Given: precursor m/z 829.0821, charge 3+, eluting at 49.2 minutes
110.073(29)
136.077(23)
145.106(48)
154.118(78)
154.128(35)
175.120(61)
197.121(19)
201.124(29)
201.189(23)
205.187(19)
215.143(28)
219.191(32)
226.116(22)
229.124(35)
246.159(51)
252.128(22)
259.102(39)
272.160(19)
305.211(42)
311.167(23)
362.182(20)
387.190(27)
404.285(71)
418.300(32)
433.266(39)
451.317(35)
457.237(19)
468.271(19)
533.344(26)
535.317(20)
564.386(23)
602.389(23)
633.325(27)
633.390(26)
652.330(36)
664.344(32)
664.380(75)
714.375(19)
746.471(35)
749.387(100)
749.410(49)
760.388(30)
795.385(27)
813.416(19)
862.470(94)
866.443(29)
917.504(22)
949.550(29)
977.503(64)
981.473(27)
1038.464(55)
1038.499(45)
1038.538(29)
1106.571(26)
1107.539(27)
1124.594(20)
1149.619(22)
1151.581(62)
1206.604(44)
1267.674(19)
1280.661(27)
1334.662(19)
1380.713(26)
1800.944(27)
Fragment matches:
175.120: y1+
305.211: intact tag
404.285: b1+
535.317: b2+
652.330: y5+
749.387: y6+
862.470: y7+
866.443: b5+
977.503: y8+
981.473: b6+
1038.499: b7+
1151.581: b8+
1334.662: y11+
Rank 1: [iTRAQ8plex]-VMEMADGIEVEDLPQFTTR (confident, 99%)
Error: +2.5 ppm; Cleavages seen: 11 of 18; Protein match: XRN2-binding (XTBD) domain-containing protein (CDKN2AIPNL, A0ABI7Y2F0); Protein positions: 88-106; Measured neutral mass: 2484.224 Da

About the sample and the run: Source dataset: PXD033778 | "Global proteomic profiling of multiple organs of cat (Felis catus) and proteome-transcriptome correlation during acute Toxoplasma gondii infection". Sample species: Felis catus. Conditions of this sample: time: 7 days post-infection. The proteins were cleaved with trypsin. The mass spectrometer used for acquisition was TripleTOF 5600.